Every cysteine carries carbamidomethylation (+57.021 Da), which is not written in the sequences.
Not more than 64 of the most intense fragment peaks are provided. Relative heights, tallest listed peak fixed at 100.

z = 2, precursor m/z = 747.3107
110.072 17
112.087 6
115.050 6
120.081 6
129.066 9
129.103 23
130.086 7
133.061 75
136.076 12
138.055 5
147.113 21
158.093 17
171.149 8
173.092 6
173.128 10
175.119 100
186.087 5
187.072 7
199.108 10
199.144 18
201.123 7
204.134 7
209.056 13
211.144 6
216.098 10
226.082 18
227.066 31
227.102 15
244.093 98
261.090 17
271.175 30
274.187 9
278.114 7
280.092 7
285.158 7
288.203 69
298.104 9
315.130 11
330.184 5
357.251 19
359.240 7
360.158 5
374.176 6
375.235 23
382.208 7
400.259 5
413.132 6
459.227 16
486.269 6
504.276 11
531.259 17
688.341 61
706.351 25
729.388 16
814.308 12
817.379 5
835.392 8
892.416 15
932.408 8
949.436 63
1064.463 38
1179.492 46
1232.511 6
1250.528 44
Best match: DQADDGGEW[+15.9949]ETVR - 0.90
Formula: C60H88N18O27; Intensity explained: 58%; Bond coverage: 11 of 12; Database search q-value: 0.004
Assigned peaks: 175.119 (y1+), 244.093 (b2+), 949.436 (y8+), 688.341 (y5-H2O+), 1179.492 (y10+), 1250.528 (y11+), 1064.463 (y9+), 227.066 (b2-NH3+), 706.351 (y5+), 375.235 (y3+), 226.082 (b2-H2O+), 158.093 (y1-NH3+), 892.416 (y7+), 504.276 (y4+), 315.130 (b3+), 173.128 (int(TV-CO)), 216.098 (a2+), 298.104 (b3-NH3+), 274.187 (y2+), 835.392 (y6+), 932.408 (y8-NH3+), 187.072 (int(AD)), 201.123 (int(TV)), 486.269 (y4-H2O+), 115.050 (int(GG)), 1232.511 (y11-H2O+), 112.087 (R-NH3 immonium), 413.132 (b4-NH3+), 817.379 (y6-H2O+)

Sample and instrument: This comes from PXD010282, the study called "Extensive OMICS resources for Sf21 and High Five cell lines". The study covers Spodoptera frugiperda and Trichoplusia ni. Conditions of this sample: strain: Sf21; material: cells; extract: tryptic peptides, high pH reversed-phase prefractionated; method: MaxQuant Andromeda peak list, HCD FTMS. The digest was prepared with trypsin. Fragments with a clear isotope pattern were recalculated as singly charged ions.